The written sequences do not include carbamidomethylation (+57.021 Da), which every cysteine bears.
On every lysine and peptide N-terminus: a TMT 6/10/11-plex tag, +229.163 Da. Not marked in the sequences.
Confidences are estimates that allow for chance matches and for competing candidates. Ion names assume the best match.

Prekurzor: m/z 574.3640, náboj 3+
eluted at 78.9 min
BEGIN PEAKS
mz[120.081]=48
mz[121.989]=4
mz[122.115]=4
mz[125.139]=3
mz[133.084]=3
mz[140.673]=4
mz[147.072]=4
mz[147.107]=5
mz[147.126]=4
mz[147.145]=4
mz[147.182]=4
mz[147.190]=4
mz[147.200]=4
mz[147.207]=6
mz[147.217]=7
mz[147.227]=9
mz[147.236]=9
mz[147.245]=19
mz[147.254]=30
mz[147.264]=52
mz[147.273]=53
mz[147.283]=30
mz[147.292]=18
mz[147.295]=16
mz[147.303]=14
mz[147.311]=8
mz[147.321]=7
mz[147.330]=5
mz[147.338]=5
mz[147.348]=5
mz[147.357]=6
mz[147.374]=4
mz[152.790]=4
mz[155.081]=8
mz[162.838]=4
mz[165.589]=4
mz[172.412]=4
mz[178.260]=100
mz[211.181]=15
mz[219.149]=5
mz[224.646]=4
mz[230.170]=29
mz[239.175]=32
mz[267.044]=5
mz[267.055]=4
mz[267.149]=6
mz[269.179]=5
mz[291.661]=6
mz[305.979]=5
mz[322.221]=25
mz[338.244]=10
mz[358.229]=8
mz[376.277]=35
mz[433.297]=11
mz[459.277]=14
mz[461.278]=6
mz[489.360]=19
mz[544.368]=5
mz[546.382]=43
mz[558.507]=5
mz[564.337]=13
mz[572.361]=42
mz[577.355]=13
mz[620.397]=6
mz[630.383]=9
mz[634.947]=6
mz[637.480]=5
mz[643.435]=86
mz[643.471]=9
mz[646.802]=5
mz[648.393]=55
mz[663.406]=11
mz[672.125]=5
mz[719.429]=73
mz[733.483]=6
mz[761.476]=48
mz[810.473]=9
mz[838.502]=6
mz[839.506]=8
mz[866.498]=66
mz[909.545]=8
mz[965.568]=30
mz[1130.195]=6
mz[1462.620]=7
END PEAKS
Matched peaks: 376.277 = y1, 489.360 = y2, 546.382 = y3, 643.435 = y4, 322.221 = y4^2+, 358.229 = b1, 459.277 = b2, 572.361 = b3, 719.429 = b4, 866.498 = b5, 965.568 = b6, 544.368 = a3, 838.502 = a5, 120.081 = immonium F, 230.170 = whole tag
Candidates, best first:
#1 QTLFFVLPGLK | 0.99
Modifications: only the fixed ones
Elemental formula: C79[13C]8H139N15[15N]2O18
Intensity explained: 39%
Precursor neutral mass: 1720.070 Da
Stretches of unproven order: none

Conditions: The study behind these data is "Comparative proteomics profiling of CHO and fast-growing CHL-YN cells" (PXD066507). Sample origin: Cricetulus griseus. Recorded for this sample: tmt channels: CHO-K1-IgG cells, CHL-YN-IgG cells, lung tissue (triplicates); fraction: 23. Proteins were proteolysed with trypsin. Precursors were fragmented using HCD; instrument: Orbitrap Fusion Lumos.